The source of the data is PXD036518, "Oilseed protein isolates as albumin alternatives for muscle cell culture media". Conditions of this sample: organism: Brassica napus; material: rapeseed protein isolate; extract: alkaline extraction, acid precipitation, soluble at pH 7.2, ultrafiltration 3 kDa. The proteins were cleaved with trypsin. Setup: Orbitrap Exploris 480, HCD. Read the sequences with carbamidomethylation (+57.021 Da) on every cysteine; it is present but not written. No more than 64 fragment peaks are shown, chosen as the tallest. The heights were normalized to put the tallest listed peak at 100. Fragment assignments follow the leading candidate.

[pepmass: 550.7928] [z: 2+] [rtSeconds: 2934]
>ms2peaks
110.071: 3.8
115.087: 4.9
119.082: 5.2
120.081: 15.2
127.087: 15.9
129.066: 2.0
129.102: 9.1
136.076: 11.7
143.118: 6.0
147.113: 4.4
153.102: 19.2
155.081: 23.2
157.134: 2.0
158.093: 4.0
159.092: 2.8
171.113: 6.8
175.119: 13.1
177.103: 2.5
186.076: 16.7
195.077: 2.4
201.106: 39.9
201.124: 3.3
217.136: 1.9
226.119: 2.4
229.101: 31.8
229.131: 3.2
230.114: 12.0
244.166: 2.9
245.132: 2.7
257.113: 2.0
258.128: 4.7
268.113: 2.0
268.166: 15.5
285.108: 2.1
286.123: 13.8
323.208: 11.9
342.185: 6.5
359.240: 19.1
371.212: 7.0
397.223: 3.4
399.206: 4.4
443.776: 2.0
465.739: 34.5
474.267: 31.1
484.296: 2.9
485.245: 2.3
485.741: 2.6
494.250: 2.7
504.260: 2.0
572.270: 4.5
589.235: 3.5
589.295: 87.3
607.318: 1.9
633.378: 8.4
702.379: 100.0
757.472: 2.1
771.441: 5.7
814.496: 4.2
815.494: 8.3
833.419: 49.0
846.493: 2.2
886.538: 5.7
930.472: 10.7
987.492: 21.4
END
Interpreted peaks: y1 +R = 175.12; y3 +LA = 359.24; y4 +D = 474.27; y5 +N[Deamidated] = 589.30; y6 +L = 702.38; y7 +M = 833.42; y8 +P = 930.47; y8 2+ = 465.74; y9 +G = 987.49; y9 2+ = 494.25; b2 +LG = 171.11; b3 +P = 268.17; b4 +M = 399.21; y1-NH3 = 158.09; y2-NH3 = 229.13; y5-NH3 = 572.27; y9-H2O 2+ = 485.25; y9-NH3 2+ = 485.74; b2-H2O = 153.10; a2 = 143.12; a4 = 371.21; int(GP-CO) = 127.09; int(GP) = 155.08; int(PM-CO) = 201.11; int(ML-CO) = 217.14; int(PM) = 229.10; int(ML) = 245.13; int(GPM) = 286.12; int(PML) = 342.19
Hits:
1) LGPMLN[Deamidated]DLAR, probability 0.99
Mods: deamidation on N6 | Elemental formula: C47H81N13O15S | Calculated mass: 1099.5696 Da | Explained intensity: 76% | Backbone bonds with an ion: 8 of 9 | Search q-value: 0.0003 | Measured neutral mass: 1099.571 Da | Residues whose order the peaks leave open: L8-A9